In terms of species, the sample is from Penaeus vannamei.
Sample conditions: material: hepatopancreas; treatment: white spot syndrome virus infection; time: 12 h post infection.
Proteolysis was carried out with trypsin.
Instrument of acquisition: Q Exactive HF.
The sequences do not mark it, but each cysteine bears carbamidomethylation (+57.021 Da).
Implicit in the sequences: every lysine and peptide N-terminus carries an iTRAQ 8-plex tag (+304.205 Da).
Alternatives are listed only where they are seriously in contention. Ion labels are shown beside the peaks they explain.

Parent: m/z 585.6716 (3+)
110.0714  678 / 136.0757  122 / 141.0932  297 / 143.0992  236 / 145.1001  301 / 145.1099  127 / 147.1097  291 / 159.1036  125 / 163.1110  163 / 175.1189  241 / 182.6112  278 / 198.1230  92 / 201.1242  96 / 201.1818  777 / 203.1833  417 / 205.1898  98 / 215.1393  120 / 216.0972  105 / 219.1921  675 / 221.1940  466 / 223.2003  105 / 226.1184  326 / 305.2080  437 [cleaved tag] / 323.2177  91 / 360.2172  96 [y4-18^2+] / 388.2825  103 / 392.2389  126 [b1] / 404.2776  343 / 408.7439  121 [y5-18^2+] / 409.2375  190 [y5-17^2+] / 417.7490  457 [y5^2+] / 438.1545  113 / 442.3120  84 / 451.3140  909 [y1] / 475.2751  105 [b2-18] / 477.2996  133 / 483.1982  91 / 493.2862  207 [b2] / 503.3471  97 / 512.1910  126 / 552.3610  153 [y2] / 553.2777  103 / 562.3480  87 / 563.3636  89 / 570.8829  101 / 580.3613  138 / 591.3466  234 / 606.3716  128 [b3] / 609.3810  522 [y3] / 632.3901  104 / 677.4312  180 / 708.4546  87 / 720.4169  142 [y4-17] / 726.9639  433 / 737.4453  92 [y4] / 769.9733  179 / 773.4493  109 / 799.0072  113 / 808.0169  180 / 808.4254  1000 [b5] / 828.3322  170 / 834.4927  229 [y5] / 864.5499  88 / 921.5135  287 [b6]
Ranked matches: {"STLSDLPQGTK": "99%"}
Modified residues: only the fixed ones; Formula: C62[13C]14H131N19[15N]2O25; Explained intensity: 35%; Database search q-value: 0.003; Taxon: Penaeus vannamei; Observed mass: 1753.993 Da